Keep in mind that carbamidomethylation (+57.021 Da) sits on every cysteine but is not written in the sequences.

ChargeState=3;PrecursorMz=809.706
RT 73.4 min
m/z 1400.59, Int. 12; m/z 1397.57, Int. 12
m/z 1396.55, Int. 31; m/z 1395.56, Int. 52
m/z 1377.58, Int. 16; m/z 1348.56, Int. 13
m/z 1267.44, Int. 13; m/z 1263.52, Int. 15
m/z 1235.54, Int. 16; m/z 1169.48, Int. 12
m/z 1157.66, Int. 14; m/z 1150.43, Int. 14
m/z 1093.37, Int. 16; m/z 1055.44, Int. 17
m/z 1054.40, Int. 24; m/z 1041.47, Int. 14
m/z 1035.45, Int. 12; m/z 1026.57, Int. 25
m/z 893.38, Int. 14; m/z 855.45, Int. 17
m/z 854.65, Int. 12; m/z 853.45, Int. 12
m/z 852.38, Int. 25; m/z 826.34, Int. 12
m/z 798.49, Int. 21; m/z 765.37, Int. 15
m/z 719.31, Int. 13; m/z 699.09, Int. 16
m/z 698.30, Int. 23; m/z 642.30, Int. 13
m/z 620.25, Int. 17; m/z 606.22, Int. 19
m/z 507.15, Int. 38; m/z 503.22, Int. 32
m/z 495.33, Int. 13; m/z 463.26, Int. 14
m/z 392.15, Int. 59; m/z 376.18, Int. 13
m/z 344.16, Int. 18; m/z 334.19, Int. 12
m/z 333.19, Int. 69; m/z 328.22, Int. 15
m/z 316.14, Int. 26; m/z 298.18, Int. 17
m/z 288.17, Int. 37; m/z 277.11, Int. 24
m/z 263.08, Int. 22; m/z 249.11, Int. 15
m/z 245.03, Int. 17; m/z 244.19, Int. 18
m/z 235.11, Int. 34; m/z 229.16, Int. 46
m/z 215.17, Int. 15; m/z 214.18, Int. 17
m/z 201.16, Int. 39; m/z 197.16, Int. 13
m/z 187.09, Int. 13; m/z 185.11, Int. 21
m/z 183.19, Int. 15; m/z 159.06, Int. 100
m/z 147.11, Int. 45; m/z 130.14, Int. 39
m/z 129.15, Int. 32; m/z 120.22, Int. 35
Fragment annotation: none made
First choice: no confident match
Precursor neutral mass: 2426.096 Da

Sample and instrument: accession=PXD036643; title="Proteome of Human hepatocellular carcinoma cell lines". Sample from Homo sapiens. The proteins had been digested by trypsin. Acquisition details: instrument Q Exactive HF, fragmentation HCD. Fragments were measured at unit resolution, so match them within 0.5 m/z.